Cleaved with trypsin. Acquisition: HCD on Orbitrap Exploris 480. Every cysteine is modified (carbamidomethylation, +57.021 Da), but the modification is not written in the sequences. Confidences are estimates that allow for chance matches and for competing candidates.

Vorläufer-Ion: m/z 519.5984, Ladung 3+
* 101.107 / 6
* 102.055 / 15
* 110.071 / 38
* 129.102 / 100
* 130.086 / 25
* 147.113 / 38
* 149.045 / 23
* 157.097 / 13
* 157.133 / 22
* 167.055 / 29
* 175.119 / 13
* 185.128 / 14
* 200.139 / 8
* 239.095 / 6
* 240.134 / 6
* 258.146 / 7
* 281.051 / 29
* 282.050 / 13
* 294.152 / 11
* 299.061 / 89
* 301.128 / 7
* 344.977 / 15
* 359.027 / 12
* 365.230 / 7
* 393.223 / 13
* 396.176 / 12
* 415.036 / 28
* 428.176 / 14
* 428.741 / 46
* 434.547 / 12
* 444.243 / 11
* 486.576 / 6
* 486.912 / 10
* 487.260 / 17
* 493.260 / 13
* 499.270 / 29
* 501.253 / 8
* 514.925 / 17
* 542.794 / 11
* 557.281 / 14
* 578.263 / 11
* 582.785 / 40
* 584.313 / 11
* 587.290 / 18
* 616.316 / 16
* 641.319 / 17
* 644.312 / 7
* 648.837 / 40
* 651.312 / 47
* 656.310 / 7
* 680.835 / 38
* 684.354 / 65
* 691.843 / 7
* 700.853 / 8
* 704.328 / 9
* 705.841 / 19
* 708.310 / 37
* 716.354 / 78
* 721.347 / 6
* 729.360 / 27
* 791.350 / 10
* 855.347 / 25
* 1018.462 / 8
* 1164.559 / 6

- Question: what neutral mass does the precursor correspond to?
  1555.773 Da [(m/z − 1.00728) × 3].

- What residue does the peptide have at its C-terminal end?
  Lysine (K).

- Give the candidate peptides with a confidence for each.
  VGVHYNASREPAEK (very strong)

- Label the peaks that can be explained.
  147.113  y1
444.243  y4
501.253  y9^2
1164.559  y10
582.785  y10^2
651.312  y11^2
434.547  y11^3
700.853  y12^2
729.360  y13^2
486.576  y13^3
157.097  b2
393.223  b4
557.281  b10^2
641.319  b12^2
705.841  b13^2
130.086  y1-NH3
258.146  y2-H2O
691.843  y12-H2O^2
129.102  a2
365.230  a4
101.107  imm K
102.055  imm E
110.071  imm H
486.912  y13^3 M+1